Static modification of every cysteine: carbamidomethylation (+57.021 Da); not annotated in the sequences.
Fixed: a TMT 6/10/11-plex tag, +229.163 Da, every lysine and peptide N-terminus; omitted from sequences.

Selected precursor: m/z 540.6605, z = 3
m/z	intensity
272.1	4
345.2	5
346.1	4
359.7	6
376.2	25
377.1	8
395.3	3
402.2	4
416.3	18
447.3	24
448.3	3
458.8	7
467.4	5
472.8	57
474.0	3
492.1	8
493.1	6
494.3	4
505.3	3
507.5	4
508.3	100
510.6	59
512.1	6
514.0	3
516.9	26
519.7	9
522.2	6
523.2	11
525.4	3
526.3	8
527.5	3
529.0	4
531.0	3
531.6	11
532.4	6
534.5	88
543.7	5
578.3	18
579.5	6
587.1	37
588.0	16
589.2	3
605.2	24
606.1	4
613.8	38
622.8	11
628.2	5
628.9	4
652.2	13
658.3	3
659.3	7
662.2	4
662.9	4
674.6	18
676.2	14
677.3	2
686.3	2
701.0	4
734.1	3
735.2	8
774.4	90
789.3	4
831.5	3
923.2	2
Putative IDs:
  FFHGLLAASAK - 0.99
Molecular formula: C72[13C]8H124N16[15N]2O17; Theoretical neutral mass: 1618.9601 Da; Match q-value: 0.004; Source protein: Histamine N-methyltransferase (Hnmt, Q91VF2); Observed mass: 1618.960 Da; Order not fixed by the main ion series: F1-L5
Explained peaks: 508.3 = b7++, 534.5 = precursor-H2O+++, 472.8 = b6++, 587.1 = b9++, 376.2 = y1, 605.2 = y4, 447.3 = y2, 416.3 = b5++, 578.3 = b9-H2O++, 676.2 = y5, 622.8 = b10++ or y10++, 543.7 = b8++, 606.1 = y4 iso1, 831.5 = b5, 395.3 = y6++, 448.3 = y2 iso1, 677.3 = y5 iso1

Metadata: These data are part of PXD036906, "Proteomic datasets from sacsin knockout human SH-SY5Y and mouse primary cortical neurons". The biological material was derived from Mus musculus. The digestion used trypsin. Fragmentation: CID. MS2 resolution: low (0.5 m/z tolerance).